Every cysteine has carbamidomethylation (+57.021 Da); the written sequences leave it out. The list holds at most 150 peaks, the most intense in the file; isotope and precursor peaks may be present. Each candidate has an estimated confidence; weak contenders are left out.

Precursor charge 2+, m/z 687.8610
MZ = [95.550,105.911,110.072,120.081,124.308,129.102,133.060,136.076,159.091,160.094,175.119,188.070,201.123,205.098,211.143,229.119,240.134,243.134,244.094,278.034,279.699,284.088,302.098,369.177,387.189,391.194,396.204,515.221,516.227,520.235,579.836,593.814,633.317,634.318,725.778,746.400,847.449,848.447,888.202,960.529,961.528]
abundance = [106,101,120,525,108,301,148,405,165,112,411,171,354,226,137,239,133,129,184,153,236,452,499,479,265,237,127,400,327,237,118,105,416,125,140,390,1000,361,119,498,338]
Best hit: VTDKNAIIEDTR [90%]
Mods: none; Formula: C57H99N17O22; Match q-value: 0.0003; Protein match: Uncharacterized protein (RRG08_053340, A0AAE1DJ11); Precursor neutral mass: 1373.707 Da
Explained peaks: y(1) +R at 175.119; y(3) +DT at 391.194; y(4) +E at 520.235; y(5) +I at 633.317; y(6) +I at 746.400; b(2) +VT at 201.123; y(5) isotope at 634.318

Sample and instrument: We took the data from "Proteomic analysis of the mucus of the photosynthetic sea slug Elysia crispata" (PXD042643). Sample: Elysia crispata. Conditions of this sample: material: mucus; time: adult. Protein cleavage by trypsin. MS2 spectra: HCD, acquired on Q Exactive.